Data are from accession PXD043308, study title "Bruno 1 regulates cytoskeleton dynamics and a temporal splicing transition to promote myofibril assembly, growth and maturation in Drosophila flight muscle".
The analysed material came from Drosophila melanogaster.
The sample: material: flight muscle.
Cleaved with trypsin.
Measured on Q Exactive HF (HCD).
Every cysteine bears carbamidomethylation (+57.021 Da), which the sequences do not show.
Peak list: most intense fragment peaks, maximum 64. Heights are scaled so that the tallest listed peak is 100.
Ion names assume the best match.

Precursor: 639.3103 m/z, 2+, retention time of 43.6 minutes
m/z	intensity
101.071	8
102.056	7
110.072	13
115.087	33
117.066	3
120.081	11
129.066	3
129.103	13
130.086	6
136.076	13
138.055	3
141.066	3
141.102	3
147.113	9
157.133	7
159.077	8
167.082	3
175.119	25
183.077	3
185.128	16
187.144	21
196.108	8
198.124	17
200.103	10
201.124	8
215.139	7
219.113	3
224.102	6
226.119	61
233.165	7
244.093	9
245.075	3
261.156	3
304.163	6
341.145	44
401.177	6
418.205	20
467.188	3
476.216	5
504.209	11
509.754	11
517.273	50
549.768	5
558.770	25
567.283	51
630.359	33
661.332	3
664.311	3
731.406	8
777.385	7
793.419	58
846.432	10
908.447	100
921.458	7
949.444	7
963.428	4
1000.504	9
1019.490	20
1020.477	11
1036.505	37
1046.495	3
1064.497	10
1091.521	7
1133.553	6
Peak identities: 175.119: y1 +R, 304.163: y2 +E, 418.205: y3 +N, 517.273: y4 +V, 630.359: y5 +I, 793.419: y6 +Y, 908.447: y7 +D, 1036.505: y8 +Q, 1133.553: y9 +P, 567.283: y9++, 401.177: y3-NH3, 509.754: y8-H2O++, 558.770: y9-NH3++, 224.102: b3-H2O, 467.188: b5-H2O, 117.066: a2, 198.124: internal PQ-CO, 226.119: internal PQ, 244.093: internal QD, 341.145: internal PQD, 504.209: internal PQDY, 101.071: imm(Q), 102.056: imm(E), 136.076: imm(Y)
Sequence: GSPQDYIVNER, probability 99%
Elemental formula: C54H84N16O20
Backbone bonds with an ion: 9 of 10
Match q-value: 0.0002
Protein's organism: Drosophila melanogaster
Neutral mass: 1276.606 Da
Stretches of unproven order: G1-S2
Probably co-isolated: IAAAGDLETMQR [z=2] - 185.128: b2, 664.311: y5, 949.444: y8, 1020.477: y9, 1091.521: y10